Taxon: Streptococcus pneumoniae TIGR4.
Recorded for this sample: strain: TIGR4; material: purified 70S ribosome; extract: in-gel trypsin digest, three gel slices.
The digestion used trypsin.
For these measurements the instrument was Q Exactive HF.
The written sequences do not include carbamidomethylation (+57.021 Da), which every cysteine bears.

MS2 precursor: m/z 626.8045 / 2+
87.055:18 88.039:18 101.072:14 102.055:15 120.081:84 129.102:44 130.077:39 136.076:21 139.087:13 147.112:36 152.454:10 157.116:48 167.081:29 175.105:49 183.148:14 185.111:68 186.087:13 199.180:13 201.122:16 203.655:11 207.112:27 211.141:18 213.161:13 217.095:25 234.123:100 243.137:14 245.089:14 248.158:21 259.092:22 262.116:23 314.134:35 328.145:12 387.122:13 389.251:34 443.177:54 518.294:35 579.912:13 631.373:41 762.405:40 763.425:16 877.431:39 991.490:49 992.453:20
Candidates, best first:
  NFNDMIETLR [99%]
Mods: none; Formula: C53H85N15O18S; Mass error: +2.1 ppm; Bond coverage: 6 of 9; Protein's organism: Streptococcus pneumoniae; Stretches of unproven order: N1-F2, T8-R10
Labelled peaks: 87.055 [a1]; 88.039 [immonium D]; 102.055 [immonium E]; 120.081 [immonium F]; 234.123 [a2]; 245.089 [b2-NH3]; 262.116 [b2]; 389.251 [y3]; 518.294 [y4]; 631.373 [y5]; 762.405 [y6]; 877.431 [y7]; 991.490 [y8]